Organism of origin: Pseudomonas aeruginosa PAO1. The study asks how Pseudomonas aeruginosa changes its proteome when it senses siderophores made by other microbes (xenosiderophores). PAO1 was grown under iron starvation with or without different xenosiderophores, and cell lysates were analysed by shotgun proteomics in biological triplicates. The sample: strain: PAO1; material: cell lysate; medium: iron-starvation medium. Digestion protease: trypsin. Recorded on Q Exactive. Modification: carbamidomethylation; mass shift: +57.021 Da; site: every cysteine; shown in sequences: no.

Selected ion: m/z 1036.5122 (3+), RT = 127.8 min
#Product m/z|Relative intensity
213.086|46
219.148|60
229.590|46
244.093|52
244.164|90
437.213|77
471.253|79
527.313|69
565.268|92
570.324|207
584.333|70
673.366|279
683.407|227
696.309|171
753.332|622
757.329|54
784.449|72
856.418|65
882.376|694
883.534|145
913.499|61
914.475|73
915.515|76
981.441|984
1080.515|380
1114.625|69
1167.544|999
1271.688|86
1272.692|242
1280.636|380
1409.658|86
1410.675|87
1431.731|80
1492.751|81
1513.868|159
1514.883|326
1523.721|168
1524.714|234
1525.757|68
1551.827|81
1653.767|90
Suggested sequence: VGKEGVITVEEGSGLENELSVVEGMQFDR
Confidence in the match: 0.99
Calculated mass: 3106.5129 Da
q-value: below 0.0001
From protein: Chaperonin GroEL (groEL, P30718)
Species: Pseudomonas aeruginosa
Neutral mass: 3106.515 Da
Peaks accounted for:
| m/z | ion |
|---|---|
| 1167.544 | y10 |
| 981.441 | y8 |
| 882.376 | y7 |
| 753.332 | y6 |
| 1280.636 | y11 |
| 1080.515 | y9 |
| 1524.714 | y13 isotope |
| 683.407 | b7 |
| 570.324 | b6 |
| 696.309 | y5 |
| 1523.721 | y13 |
| 883.534 | b9 |
| 565.268 | y4 |
| 1409.658 | y12 |
| 471.253 | b5 |
| 437.213 | y3 |
| 784.449 | b8 |
| 244.093 | internal EN |